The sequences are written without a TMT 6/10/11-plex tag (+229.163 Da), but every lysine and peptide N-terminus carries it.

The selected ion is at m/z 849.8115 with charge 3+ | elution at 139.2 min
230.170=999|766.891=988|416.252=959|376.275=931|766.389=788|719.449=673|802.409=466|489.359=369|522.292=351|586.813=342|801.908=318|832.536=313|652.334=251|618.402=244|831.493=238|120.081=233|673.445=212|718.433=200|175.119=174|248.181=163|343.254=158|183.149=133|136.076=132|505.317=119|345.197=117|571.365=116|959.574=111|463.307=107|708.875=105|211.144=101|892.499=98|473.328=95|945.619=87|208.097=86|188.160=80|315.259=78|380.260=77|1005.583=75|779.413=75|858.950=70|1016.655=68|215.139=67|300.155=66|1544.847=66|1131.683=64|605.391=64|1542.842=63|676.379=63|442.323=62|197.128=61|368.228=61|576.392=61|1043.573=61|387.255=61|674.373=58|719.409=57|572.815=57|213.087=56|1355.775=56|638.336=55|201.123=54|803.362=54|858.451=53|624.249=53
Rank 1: KEDPDEMLDALITEIK
Confidence: confident, 99%
Competing matches: none in contention
Mods: only the fixed ones | Elemental formula: C104[13C]12H194N21[15N]3O36S | Monoisotopic mass: 2546.4122 Da | Error: +0.2 ppm | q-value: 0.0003 | From protein: RNA polymerase I subunit F (Polr1F, Q9VM72) | Location: 200-215 | Measured neutral mass: 2546.413 Da
Explained peaks:
230.170=999 "whole tag"|766.891=988 "b9²⁺ 13C"|416.252=959 "b3²⁺"|376.275=931 "y1"|766.389=788 "b9²⁺"|719.449=673 "y4"|802.409=466 "b10²⁺ 13C"|489.359=369 "y2"|522.292=351 "b5²⁺"|586.813=342 "b6²⁺"|801.908=318 "b10²⁺"|832.536=313 "y5"|652.334=251 "b7²⁺"|618.402=244 "y3"|831.493=238 "b3"|120.081=233 "?"|673.445=212 "?"|718.433=200 "?"|175.119=174 "?"|248.181=163 "?"|343.254=158 "?"|183.149=133 "?"|136.076=132 "?"|505.317=119 "?"|345.197=117 "?"|571.365=116 "?"|959.574=111 "?"|463.307=107 "?"|708.875=105 "b8²⁺"|211.144=101 "?"|892.499=98 "?"|473.328=95 "?"|945.619=87 "y6"|208.097=86 "?"|188.160=80 "?"|315.259=78 "?"|380.260=77 "?"|1005.583=75 "?"|779.413=75 "?"|858.950=70 "b11²⁺ 13C"|1016.655=68 "y7"|215.139=67 "internal-IT"|300.155=66 "internal-LDA"|1544.847=66 "?"|1131.683=64 "y8"|605.391=64 "?"|1542.842=63 "?"|676.379=63 "?"|442.323=62 "?"|197.128=61 "internal-IT-H2O"|368.228=61 "?"|576.392=61 "?"|1043.573=61 "b5"|387.255=61 "?"|674.373=58 "?"|719.409=57 "?"|572.815=57 "?"|213.087=56 "internal-DP"|1355.775=56 "?"|638.336=55 "?"|201.123=54 "?"|803.362=54 "?"|858.451=53 "b11²⁺"|624.249=53 "?"

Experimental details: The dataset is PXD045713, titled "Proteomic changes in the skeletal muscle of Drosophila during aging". Derived from Drosophila melanogaster. Conditions of this sample: run type: fraction series; strain: w1118; material: thorax (skeletal muscle), male; mixed conditions: age 1 week and 8 weeks; fraction: 13. The protease here was trypsin. Instrument = Orbitrap Fusion; fragmentation = HCD.